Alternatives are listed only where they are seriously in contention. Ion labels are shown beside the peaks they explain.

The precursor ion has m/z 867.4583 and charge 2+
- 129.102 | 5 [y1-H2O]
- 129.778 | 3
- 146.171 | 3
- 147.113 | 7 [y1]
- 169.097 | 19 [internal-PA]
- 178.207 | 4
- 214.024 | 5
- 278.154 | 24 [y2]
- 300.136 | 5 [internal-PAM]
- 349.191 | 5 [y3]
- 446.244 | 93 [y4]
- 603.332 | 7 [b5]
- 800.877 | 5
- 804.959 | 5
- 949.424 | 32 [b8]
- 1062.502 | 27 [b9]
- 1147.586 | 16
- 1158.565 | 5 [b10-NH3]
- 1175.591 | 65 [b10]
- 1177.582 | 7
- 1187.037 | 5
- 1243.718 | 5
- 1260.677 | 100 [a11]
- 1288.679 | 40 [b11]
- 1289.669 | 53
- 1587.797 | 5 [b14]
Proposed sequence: RFGLEGC(cam)EILIPAMK - firm
PTMs: carbamidomethylation on C7
Precursor error: +0.9 ppm
Cleavages seen: 8 of 14

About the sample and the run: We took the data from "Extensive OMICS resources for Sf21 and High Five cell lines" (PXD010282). The study covers Spodoptera frugiperda and Trichoplusia ni. Sample conditions: strain: High Five; material: cells; extract: tryptic peptides, high pH reversed-phase prefractionated; method: MaxQuant Andromeda peak list, HCD FTMS. Enzyme: trypsin. These are deconvoluted peaks, so an ion of higher charge, the precursor included, can appear at its 1+ m/z.